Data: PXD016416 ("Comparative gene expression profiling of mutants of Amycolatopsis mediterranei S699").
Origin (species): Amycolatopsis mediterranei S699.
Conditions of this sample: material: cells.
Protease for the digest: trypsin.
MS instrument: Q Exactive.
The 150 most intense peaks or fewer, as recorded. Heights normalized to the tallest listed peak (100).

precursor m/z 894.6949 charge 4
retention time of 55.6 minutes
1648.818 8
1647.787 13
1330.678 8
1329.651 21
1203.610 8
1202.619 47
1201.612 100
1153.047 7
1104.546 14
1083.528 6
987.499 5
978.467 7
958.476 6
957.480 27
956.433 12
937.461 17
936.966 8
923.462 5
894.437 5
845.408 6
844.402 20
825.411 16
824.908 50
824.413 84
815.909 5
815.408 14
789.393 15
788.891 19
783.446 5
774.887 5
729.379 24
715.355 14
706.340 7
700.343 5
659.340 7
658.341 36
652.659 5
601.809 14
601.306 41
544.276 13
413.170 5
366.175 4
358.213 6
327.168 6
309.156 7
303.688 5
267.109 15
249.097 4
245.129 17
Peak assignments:
245.129	int. PF
249.097	b2-H2O+
267.109	b2+
309.156	int. PQT-H2O
327.168	int. PQT
358.213	int. PFL
366.175	b3+
544.276	y10-NH3++
601.306	y11++
601.809	y11++ M+1
658.341	y6+
659.340	y6+ M+1
706.340	b14-H2O++
715.355	b14++
729.379	y7+
788.891	b15++
789.393	b15++ M+1
815.408	b16-H2O++
815.909	b16-H2O++ M+1
824.413	b16++
824.908	b16++ M+1
825.411	b16++ M+2
844.402	y8+
845.408	y8+ M+1
936.966	b18++
937.461	y27+++
957.480	y9+
958.476	y9+ M+1
978.467	b19-H2O++
987.499	b19++
1104.546	y10+
1201.612	y11+
1202.619	y11+ M+1
1329.651	y13+
1647.787	b16+
Possible sequences:
1. EHVDGLDGVLHSIGFAPQTC(cam)LGAPFLDAPAEDVK (0.90)
Molecular formula: C159H243N41O51S; Calculated mass: 3574.7402 Da; Error: +2.9 ppm; Intensity explained: 89%; Cleavages seen: 15 of 33; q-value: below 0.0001; From protein: Enoyl-[acyl-carrier-protein] reductase [NADH] (RAM_25150, A0A9R0NZJ6); Organism: Amycolatopsis mediterranei; Neutral mass: 3574.750 Da